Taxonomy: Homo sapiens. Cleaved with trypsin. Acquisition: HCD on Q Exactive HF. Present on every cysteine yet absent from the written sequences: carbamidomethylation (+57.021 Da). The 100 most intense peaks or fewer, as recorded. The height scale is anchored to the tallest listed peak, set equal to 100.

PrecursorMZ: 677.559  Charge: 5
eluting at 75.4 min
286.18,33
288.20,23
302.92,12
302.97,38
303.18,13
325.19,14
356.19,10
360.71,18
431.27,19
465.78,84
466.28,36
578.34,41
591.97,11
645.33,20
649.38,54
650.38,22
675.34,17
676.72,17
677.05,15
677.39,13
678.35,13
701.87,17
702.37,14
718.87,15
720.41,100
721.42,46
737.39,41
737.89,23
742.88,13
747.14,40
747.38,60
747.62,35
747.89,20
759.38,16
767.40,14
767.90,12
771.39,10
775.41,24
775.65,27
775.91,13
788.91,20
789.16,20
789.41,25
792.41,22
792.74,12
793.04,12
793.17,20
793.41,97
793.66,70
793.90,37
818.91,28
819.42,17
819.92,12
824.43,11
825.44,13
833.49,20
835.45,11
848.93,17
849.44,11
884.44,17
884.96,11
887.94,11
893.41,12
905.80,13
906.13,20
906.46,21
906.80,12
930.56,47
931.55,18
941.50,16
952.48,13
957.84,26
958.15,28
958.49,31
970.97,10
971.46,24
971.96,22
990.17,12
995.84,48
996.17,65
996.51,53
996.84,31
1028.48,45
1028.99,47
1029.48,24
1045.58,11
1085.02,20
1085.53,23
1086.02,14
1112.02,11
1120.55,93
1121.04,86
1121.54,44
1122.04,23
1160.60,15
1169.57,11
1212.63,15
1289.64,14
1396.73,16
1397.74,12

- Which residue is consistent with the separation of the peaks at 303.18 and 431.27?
  Gap 128.09: lysine (K), residue mass 128.09.

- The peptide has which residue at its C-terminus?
  Residue: arginine (R).

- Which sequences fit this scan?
  1. TIALNGVEDVRTVLEHYALEDDPLAAFKQR | firm

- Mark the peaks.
  303.18 [y_2]; 431.27 [y_3]; 578.34 [y_4]; 649.38 [y_5]; 325.19 [y_5²⁺]; 720.41 [y_6]; 360.71 [y_6²⁺]; 833.49 [y_7]; 930.56 [y_8]; 465.78 [y_8²⁺]; 1045.58 [y_9]; 1160.60 [y_10]; 1289.64 [y_11]; 645.33 [y_11²⁺]; 701.87 [y_12²⁺]; 737.39 [y_13²⁺]; 818.91 [y_14²⁺]; 591.97 [y_15³⁺]; 824.43 [y_21³⁺]; 905.80 [y_23³⁺]; 957.84 [y_25³⁺]; 995.84 [y_26³⁺]; 286.18 [b_3]; 356.19 [internal-ALNG]; 466.28 [y_8²⁺ iso1]; 650.38 [y_5 iso1]; 702.37 [y_12²⁺ iso1]; 721.42 [y_6 iso1]; 737.89 [y_13²⁺ iso1]; 819.42 [y_14²⁺ iso1]; 819.92 [y_14²⁺ iso2]; 906.13 [y_23³⁺ iso1]; 906.46 [y_23³⁺ iso2]; 906.80 [y_23³⁺ iso3]; 996.17 [y_26³⁺ iso1]; 996.51 [y_26³⁺ iso2]; 996.84 [y_26³⁺ iso3]

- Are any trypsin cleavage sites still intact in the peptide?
  The number of missed sites is 2: after R11 and K28.